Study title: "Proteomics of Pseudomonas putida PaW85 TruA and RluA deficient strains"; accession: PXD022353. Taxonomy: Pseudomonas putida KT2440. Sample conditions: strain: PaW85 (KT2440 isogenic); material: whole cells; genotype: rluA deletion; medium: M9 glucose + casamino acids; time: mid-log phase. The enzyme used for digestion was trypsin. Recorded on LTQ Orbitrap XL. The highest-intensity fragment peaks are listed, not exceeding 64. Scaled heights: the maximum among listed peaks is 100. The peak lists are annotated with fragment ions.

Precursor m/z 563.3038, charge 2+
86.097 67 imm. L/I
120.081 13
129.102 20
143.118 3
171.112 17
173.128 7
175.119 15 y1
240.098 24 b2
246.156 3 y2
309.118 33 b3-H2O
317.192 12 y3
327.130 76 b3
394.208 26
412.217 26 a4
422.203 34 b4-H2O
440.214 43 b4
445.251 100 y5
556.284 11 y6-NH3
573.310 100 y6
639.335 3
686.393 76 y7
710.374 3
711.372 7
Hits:
1. (-17.03)-QQSLLQGAAAR, probability 99%
Monoisotopic mass: 1124.5938 Da
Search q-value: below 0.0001
Source protein: Ribosome hibernation promoting factor (hpf, P0A147)
Location: 92-102
Taxon: Pseudomonas putida